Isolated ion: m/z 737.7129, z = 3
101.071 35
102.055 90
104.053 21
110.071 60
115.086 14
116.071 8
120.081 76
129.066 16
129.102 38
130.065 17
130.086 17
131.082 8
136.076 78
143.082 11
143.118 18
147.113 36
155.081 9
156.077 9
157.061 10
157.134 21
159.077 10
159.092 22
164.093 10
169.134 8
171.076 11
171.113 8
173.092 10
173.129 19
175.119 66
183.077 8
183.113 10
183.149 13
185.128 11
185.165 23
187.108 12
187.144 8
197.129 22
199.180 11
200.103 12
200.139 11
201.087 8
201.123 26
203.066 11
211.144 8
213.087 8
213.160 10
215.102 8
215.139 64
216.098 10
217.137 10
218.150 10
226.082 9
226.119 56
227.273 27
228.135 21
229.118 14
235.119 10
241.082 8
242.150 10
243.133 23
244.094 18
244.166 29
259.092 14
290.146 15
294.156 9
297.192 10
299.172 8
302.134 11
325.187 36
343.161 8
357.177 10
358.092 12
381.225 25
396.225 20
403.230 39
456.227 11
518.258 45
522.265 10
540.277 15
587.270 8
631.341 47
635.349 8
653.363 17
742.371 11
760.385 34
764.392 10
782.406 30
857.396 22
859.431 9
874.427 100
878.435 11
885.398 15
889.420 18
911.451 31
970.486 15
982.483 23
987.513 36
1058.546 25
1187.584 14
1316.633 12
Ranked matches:
1. EIPQVAGSLEEALNELDLDR, possible
2. EIPQVAGSLEEALNELDIDR, possible
These differ only by I and L, which have the same mass.
Ions assigned (best match):
* 874.427 = y7
* 102.055 = a1
* 175.119 = y1
* 215.139 = a2
* 631.341 = y5
* 518.258 = y4
* 403.230 = y3
* 987.513 = y8
* 325.187 = int PQV
* 101.071 = imm. Q
* 760.385 = y6
* 782.406 = b8
* 1058.546 = y9
* 243.133 = b2
* 857.396 = y7-NH3
* 228.135 = int VAG
* 396.225 = int PQVA
* 970.486 = y8-NH3
* 540.277 = int PQVAGS
* 290.146 = y2
* 1187.584 = y10
* 1316.633 = y11
* 742.371 = y6-H2O
* 357.177 = int LNE
* 216.098 = int AGS
* 764.392 = b8-H2O
* 299.172 = int QVA

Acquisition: Protease used: trypsin. Fragment ions were generated by HCD.